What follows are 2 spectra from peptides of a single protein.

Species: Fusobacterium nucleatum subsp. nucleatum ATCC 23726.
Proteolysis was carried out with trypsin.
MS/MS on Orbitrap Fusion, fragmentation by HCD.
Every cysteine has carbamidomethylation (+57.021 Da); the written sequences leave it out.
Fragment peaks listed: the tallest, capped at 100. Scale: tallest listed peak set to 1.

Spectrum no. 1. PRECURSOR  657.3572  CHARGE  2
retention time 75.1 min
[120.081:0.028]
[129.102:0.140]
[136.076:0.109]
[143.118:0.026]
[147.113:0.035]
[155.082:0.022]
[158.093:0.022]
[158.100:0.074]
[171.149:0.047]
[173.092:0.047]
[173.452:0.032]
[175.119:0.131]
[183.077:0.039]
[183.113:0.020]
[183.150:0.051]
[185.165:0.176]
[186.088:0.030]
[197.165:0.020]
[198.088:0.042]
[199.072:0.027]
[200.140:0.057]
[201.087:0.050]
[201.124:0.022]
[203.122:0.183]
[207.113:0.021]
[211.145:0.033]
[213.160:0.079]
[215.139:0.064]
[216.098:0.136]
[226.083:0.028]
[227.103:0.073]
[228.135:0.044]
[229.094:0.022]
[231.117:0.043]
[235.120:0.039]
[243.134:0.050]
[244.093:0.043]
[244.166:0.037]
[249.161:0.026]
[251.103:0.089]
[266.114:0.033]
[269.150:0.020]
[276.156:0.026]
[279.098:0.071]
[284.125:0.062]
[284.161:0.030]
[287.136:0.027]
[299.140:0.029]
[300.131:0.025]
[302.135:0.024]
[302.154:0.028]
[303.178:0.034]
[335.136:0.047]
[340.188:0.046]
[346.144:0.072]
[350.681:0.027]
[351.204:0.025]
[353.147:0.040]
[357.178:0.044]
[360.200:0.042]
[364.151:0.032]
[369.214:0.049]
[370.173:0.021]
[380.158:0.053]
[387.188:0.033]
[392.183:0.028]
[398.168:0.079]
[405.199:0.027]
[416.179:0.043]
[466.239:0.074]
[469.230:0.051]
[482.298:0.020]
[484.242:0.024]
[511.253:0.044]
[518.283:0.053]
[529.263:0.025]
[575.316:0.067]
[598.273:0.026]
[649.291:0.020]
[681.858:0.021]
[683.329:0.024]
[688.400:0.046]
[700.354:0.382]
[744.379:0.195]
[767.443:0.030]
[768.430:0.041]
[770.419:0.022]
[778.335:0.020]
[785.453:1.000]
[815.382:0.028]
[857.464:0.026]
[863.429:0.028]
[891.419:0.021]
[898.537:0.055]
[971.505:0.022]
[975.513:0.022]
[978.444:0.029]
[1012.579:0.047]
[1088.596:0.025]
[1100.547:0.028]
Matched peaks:
175.119: y1
575.316: y5
688.400: y6
785.453: y7
898.537: y8
1012.579: y9
201.087: b2
302.135: b3
416.179: b4
529.263: b5
158.093: y1-NH3
287.136: y2-NH3
767.443: y7-H2O
768.430: y7-NH3
183.077: b2-H2O
284.125: b3-H2O
398.168: b4-H2O
511.253: b5-H2O
173.092: a2
369.214: PISA internal
482.298: PISAI internal
Sequence: EATNIPISAIER
Posterior probability: 0.99

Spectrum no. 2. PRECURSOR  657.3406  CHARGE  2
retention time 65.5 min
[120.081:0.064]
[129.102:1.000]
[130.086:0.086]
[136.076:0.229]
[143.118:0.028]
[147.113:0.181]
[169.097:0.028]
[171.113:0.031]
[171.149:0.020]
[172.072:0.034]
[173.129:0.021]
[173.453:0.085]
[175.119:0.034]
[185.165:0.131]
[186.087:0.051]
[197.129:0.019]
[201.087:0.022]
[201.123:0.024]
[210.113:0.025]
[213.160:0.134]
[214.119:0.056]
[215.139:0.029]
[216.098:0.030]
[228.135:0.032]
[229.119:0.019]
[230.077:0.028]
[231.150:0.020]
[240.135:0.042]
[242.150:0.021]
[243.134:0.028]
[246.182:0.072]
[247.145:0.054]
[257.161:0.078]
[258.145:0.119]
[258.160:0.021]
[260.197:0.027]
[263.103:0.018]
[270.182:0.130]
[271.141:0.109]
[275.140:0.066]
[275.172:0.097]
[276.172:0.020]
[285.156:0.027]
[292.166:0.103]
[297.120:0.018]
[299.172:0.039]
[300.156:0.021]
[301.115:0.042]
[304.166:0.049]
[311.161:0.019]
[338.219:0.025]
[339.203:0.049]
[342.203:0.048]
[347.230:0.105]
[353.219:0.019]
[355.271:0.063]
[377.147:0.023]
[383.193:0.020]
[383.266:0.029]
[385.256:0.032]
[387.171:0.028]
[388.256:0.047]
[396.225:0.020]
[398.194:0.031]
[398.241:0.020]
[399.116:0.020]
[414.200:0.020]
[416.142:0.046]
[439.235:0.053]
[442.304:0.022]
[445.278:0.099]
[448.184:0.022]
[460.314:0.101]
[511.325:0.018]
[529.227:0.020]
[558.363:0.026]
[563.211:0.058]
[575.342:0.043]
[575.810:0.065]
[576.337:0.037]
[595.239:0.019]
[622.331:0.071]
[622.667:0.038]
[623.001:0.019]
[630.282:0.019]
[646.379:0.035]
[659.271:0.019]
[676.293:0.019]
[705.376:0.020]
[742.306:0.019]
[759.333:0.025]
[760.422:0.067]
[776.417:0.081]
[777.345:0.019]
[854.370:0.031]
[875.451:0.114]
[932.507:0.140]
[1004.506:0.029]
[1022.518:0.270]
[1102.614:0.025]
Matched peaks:
147.113: y1
246.182: y2
347.230: y3
460.314: y4
575.342: y5
646.379: y6
760.422: y7
875.451: y8
1022.518: y9
575.810: y10²⁺
292.166: b2
439.235: b3
854.370: b7
129.102: y1-H2O
130.086: y1-NH3
442.304: y4-H2O
1004.506: y9-H2O
275.140: b2-NH3
300.156: ADL internal
301.115: DNA internal
377.147: FDN internal
414.200: NADL internal
416.142: DNAD internal
448.184: FDNA internal
120.081: imm. F
136.076: imm. Y
Sequence: YKFDNADLTVK
Posterior probability: 0.99

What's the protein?
TonB-dependent receptor (HMPREF0397_1561, D5REC6).

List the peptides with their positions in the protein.
EATNIPISAIER (111-122), YKFDNADLTVK (223-233).

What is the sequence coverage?
3%, that is 23 of 660 residues.